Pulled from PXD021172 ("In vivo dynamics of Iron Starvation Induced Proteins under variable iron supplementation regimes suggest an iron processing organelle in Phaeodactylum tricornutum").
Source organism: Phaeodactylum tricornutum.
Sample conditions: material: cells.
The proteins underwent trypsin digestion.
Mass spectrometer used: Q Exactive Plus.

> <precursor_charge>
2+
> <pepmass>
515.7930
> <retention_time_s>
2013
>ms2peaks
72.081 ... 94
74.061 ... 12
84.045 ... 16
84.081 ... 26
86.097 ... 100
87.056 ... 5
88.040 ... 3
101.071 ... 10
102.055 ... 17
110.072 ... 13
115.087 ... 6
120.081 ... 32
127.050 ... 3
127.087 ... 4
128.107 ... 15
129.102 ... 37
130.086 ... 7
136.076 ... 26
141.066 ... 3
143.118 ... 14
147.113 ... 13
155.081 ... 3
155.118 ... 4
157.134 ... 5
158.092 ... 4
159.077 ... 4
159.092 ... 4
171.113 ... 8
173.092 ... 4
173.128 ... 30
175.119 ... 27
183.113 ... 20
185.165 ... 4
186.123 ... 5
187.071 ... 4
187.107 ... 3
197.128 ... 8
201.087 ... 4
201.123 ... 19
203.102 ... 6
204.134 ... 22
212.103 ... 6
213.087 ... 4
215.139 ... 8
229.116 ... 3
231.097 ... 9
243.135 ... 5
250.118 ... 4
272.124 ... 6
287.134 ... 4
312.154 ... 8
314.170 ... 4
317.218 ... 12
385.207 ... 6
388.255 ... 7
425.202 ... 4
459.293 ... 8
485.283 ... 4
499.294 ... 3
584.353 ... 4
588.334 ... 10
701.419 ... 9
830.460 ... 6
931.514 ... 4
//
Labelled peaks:
147.113  y1 +K
204.134  y2 +G
317.218  y3 +I
388.255  y4 +A
459.293  y5 +A
588.334  y6 +E
701.419  y7 +I
830.460  y8 +E
931.514  y9 +T
201.123  b2 +VT
129.102  y1-H2O
130.086  y1-NH3
186.123  y2-H2O
187.107  y2-NH3
183.113  b2-H2O
312.154  b3-H2O
173.128  a2
143.118  IG-CO internal
171.113  IG internal
173.092  EA-CO internal
201.087  EA internal
203.102  TE-CO internal
213.087  TE-H2O internal
215.139  EI-CO internal
231.097  TE internal
243.135  EI internal
272.124  EAA internal
314.170  IEA internal
385.207  IEAA internal
72.081  Imm-V
74.061  Imm-T
84.045  Imm-E-H2O
84.081  Imm-K-NH3
86.097  Imm-L/I
102.055  Imm-E
Peptide: VTEIEAAIGK [near certain]
Modifications: none; Molecular formula: C45H79N11O16; Calculated mass: 1029.5706 Da; Explained intensity: 72%; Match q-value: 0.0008; Organism: Phaeodactylum tricornutum